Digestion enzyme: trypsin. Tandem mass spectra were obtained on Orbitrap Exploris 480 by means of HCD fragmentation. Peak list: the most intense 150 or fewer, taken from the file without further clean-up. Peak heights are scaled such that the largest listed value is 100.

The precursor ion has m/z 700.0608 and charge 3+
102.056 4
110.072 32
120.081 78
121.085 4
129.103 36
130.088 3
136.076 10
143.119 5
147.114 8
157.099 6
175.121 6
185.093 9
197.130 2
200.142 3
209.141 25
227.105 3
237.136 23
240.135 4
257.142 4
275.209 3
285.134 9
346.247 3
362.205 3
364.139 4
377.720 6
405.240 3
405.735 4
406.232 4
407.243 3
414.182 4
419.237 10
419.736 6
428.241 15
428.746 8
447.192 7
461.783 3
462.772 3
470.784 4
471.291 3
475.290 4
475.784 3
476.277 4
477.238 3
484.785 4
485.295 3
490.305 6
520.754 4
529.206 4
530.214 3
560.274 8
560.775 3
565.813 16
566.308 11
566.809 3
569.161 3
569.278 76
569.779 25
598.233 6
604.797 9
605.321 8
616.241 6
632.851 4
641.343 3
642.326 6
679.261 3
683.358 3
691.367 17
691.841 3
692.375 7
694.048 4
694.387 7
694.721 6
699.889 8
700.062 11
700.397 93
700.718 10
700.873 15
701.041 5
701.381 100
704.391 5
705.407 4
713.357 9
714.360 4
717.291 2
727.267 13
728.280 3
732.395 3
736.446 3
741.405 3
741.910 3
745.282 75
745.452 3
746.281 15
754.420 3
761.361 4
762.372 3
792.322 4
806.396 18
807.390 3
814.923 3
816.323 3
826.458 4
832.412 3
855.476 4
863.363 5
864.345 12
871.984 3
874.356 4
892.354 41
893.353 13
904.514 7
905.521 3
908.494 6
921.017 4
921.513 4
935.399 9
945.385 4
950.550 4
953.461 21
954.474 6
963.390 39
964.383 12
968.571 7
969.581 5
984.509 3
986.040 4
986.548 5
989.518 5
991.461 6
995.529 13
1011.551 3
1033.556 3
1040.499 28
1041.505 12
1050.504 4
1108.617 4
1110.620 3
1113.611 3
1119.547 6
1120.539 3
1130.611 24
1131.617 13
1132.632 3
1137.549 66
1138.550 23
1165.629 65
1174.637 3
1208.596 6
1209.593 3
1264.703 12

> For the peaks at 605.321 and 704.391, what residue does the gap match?
Observed 99.070, residue mass 99.068, matched to valine (V).

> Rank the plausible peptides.
KEVIFHTLPESLVDKNTK
Assignment confidence: almost certain, 99%

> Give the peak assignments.
immonium E: 102.06
immonium H: 110.07
immonium F: 120.08
immonium F isotope: 121.09
y1-H2O: 129.10
y1-NH3: 130.09
y1: 147.11
y4-NH3++: 237.14
b2-H2O: 240.14
y3: 362.21
b6++: 377.72
b7-H2O++: 419.24
b7-H2O++ isotope: 419.74
b7++: 428.24
b7++ isotope: 428.75
b8-H2O++: 475.78
b8-NH3++: 476.28
b8++: 484.79
y4: 490.31
y10++: 565.81
y5: 605.32
b11++: 641.34
prec-H2O+++: 694.05
prec-NH3+++: 694.39
prec-NH3+++ isotope: 694.72
prec+++: 700.06
y6: 704.39
y13-H2O++: 732.40
y13++: 741.41
y13++ isotope: 741.91
b6: 754.42
b7: 855.48
y8: 904.51
y8 isotope: 905.52
y16++: 921.02
y16++ isotope: 921.51
b8-H2O: 950.55
b8: 968.57
b8 isotope: 969.58
y9: 1033.56
y10: 1130.61
y10 isotope: 1131.62

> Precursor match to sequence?
The error is +6.5 ppm relative to the theoretical m/z of 700.0563.